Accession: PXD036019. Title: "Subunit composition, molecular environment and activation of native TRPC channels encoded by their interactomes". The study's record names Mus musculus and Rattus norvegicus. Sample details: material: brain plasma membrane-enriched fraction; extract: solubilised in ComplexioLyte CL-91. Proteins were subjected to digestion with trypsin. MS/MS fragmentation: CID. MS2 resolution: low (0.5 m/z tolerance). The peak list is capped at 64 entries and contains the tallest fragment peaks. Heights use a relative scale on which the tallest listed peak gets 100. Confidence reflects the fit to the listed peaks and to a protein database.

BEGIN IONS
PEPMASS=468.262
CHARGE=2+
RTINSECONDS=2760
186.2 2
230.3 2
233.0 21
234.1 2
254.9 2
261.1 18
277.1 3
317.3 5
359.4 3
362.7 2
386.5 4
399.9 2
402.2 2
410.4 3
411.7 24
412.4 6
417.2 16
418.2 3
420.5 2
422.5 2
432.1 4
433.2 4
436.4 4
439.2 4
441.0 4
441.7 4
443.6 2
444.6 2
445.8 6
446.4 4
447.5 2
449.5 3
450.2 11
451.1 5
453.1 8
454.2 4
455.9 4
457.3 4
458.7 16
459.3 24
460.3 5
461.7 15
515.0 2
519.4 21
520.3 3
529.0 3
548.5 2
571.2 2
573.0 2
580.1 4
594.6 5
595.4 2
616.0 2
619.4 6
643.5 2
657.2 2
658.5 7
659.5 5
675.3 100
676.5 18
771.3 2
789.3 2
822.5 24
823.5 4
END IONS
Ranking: {"IFK(fo)SDGLK": "90%"}
Mods: formylation on K3
Formula: C43H70N10O13
Calculated monoisotopic mass: 934.5124 Da
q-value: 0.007
Measured neutral mass: 934.509 Da
Peaks accounted for: 233.0 = a2+; 261.1 = b2+; 317.3 = y3+; 411.7 = y7++; 417.2 = b3+; 418.2 = b3+ isotope; 459.3 = parent-H2O++; 519.4 = y5+; 520.3 = y5+ isotope; 619.4 = b5+; 675.3 = y6+; 676.5 = y6+ isotope; 822.5 = y7+; 823.5 = y7+ isotope